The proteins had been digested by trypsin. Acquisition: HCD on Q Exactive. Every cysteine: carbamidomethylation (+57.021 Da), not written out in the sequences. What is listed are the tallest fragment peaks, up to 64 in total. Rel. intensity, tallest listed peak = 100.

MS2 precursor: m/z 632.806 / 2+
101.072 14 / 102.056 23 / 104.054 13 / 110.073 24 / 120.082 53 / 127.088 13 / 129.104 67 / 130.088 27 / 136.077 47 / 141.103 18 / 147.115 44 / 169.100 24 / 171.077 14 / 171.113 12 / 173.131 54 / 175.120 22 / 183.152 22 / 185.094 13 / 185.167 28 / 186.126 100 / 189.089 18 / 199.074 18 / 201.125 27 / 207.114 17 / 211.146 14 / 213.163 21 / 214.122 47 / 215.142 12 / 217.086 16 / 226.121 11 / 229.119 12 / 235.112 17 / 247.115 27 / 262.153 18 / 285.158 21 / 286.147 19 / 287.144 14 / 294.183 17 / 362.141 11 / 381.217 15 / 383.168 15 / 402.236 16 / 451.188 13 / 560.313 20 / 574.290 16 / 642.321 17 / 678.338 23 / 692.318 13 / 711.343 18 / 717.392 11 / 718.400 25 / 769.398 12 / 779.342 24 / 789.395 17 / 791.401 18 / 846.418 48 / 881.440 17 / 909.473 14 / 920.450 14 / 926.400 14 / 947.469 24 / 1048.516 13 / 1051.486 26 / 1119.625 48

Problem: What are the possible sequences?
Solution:
1. ESTTGFNFSFK 0.99

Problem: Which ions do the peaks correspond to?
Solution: {"y1": 147.115, "y2": 294.183, "y3": 381.217, "y5": 642.321, "y6": 789.395, "y7": 846.418, "y8": 947.469, "y9": 1048.516, "b2": 217.086, "y1-H2O": 129.104, "y1-NH3": 130.088, "b2-H2O": 199.074, "a1": 102.056, "a2": 189.089, "immonium F": 120.082}

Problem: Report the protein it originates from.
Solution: RANBP2-like and GRIP domain-containing protein 1 (RGPD1, P0DJD0), residues 1271 to 1281; number of other genes with the same peptide: 2.